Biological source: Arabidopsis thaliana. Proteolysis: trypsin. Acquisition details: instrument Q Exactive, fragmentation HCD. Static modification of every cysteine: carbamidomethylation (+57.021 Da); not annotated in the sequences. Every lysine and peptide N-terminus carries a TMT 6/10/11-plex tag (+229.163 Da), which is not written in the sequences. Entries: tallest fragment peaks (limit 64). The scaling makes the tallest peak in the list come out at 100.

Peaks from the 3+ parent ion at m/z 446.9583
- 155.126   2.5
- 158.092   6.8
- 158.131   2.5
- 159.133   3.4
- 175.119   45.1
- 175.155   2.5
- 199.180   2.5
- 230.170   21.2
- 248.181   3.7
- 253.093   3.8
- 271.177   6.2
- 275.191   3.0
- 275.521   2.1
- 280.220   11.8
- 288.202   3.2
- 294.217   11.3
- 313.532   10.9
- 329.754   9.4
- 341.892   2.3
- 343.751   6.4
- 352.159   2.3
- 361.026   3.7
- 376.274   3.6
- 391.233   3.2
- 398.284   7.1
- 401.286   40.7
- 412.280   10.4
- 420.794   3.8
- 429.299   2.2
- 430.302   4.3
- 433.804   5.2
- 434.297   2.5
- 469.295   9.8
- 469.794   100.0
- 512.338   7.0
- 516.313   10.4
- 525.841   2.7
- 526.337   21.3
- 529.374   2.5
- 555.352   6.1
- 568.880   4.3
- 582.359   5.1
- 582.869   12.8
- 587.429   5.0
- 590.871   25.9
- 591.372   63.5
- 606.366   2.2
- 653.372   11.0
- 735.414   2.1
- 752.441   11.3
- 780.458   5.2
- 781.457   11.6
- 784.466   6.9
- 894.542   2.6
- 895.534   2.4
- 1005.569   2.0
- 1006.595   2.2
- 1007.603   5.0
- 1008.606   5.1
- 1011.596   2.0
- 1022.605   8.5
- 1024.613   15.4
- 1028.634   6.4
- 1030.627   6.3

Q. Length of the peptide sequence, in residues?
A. 7 residues in total.

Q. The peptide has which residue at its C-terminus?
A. It is arginine (R).

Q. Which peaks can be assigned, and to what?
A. 175.12 -> y1+ +R, 288.20 -> y2+ +L, 401.29 -> y3+ +L, 516.31 -> y4+ +D, 653.37 -> y5+ +H, 752.44 -> y6+ +V, 587.43 -> b1+ +K, 294.22 -> b1++, 343.75 -> b2++ +V, 412.28 -> b3++ +H, 469.79 -> b4++ +D, 526.34 -> b5++ +L, 158.09 -> y1-NH3+, 271.18 -> y2-NH3+, 735.41 -> y6-NH3+, 253.09 -> internal HD, 352.16 -> internal VHD, 230.17 -> tag ion

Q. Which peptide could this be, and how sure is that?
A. KVHDLLR
Certainty: secure, 99%